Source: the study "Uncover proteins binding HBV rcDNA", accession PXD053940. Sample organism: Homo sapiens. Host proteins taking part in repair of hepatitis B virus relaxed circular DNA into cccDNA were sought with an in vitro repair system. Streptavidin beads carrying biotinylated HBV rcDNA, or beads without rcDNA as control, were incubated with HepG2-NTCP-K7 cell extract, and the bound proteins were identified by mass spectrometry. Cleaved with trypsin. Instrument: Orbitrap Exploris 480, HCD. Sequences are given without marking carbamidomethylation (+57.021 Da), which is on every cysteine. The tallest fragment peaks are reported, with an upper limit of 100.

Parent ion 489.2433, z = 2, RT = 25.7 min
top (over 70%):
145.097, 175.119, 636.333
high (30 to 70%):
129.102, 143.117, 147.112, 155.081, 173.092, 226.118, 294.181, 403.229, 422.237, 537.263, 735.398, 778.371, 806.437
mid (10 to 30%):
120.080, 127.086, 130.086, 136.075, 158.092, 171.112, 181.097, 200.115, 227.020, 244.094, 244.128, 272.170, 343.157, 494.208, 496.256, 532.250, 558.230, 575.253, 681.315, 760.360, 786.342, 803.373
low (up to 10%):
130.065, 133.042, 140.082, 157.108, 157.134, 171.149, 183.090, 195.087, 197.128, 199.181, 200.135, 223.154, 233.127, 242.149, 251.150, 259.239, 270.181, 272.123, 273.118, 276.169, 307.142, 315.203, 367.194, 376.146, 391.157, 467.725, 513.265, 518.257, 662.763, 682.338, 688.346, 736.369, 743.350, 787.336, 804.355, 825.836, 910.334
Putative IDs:
1. [+43.0058]-RPYDLDR | good
PTMs: carbamylation on the N-terminus
Elemental formula: C41H64N14O14
Monoisotopic mass: 976.4726 Da
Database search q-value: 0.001
Measured neutral mass: 976.472 Da
Assigned peaks: 175.119 -> y1, 778.371 -> y6, 403.229 -> y3, 200.115 -> b1, 136.075 -> imm Y, 575.253 -> b4, 786.342 -> b6-NH3, 681.315 -> y5, 158.092 -> y1-NH3, 760.360 -> y6-H2O, 803.373 -> b6, 558.230 -> b4-NH3, 157.108 -> y1-H2O, 273.118 -> y2-NH3, 518.257 -> y4, 688.346 -> b5